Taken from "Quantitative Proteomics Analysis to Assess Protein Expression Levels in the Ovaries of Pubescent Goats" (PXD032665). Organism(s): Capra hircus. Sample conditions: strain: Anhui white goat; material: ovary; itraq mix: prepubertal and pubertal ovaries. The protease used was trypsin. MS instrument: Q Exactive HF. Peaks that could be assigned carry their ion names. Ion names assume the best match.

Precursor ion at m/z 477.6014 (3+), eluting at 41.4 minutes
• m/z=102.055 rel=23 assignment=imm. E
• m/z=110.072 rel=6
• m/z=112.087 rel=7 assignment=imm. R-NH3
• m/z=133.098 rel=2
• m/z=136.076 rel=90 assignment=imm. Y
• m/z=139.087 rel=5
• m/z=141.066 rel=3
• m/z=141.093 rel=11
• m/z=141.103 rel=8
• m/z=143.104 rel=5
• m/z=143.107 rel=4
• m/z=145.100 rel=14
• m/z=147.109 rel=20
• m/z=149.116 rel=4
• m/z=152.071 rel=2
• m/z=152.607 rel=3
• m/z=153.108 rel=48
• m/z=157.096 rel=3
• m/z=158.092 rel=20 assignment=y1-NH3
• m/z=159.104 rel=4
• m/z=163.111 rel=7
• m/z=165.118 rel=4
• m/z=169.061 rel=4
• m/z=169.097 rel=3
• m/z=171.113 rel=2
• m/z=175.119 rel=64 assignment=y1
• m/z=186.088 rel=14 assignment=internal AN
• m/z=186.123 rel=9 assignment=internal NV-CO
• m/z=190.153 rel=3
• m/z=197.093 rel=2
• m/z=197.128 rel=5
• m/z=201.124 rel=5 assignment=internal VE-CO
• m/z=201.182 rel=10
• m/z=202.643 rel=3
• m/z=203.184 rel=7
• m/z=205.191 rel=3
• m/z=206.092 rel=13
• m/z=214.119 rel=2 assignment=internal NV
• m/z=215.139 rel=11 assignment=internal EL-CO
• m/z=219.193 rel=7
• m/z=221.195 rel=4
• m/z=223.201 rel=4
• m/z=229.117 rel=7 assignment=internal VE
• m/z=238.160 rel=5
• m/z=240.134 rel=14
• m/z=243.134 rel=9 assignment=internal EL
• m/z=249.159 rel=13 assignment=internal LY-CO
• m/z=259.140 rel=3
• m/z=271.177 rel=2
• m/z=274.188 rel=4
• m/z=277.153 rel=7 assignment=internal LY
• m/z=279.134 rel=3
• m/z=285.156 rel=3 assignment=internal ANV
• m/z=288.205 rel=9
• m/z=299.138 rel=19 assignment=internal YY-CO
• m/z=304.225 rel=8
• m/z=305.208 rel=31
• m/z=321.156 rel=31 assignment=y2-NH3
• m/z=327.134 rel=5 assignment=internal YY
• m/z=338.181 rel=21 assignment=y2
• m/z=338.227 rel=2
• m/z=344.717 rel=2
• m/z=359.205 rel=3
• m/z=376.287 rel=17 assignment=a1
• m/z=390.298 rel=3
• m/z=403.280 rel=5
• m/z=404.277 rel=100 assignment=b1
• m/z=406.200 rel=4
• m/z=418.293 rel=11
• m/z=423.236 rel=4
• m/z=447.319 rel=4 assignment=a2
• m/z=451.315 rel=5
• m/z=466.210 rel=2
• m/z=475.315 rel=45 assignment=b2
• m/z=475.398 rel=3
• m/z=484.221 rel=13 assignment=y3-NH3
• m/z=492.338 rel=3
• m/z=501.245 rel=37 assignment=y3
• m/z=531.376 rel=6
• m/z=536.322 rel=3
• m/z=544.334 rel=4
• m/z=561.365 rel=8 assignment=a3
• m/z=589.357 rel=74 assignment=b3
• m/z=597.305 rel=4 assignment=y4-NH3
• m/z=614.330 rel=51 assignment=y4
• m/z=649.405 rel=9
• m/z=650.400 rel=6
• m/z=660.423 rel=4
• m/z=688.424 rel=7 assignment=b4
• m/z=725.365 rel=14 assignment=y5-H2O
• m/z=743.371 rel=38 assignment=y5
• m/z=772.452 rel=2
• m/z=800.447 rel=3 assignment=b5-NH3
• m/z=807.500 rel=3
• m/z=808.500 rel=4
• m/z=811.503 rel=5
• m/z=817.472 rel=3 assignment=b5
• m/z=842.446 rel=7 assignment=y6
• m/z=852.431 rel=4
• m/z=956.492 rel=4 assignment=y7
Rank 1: [+304.2054]-VANVELYYR (confident)
Theoretical neutral mass: 1429.7872 Da
Explained intensity: 66%
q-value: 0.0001
Order not shown by the fragments: none